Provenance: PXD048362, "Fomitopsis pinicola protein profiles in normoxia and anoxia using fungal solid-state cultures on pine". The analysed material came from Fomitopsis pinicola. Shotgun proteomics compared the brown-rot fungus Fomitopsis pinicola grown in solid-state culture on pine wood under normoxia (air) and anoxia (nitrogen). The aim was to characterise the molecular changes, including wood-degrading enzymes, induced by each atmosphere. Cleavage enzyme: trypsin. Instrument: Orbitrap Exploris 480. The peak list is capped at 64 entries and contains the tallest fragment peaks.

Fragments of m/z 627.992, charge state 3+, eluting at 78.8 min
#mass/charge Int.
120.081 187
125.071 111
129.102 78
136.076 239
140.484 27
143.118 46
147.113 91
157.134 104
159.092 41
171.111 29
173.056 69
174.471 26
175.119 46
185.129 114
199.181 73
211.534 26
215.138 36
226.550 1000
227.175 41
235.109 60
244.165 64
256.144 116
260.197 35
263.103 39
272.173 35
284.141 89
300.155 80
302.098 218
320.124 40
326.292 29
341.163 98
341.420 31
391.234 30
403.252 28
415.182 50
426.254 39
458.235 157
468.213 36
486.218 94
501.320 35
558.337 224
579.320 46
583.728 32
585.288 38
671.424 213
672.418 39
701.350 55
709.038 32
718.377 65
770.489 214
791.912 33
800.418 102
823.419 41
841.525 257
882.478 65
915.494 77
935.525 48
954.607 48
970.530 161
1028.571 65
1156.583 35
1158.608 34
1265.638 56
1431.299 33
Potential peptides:
* IADFGLSNEIKDGDFLK, 90%
Chemical formula: C85H132N20O28
Calculated monoisotopic mass: 1880.9520 Da
Backbone bonds with an ion: 8 of 16
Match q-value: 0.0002
Protein: non-specific serine/threonine protein kinase (FOMPIDRAFT_1149531, S8DXQ3)
Fragment ions: y1 +K 147.113 | y2 +L 260.197 | y5 +GDF 579.320 | y8 +IKD 935.525 | y11 +SNE 1265.638 | y13++ +GL 718.377 | y14++ +F 791.912 | b2 +IA 185.129 | b3 +D 300.155 | y1-H2O 129.102 | a2 157.134 | imm F 120.081
Looks chimeric with: DGELAVLGVVGAR, charge 2, m/z 628.35; its peaks: b2 173.056 | y1 175.119 | b3 302.098 | b4 415.182 | b5 486.218 | y6 558.337 | b6 585.288 | y7 671.424 | y8 770.489 | y9 841.525 | y10 954.607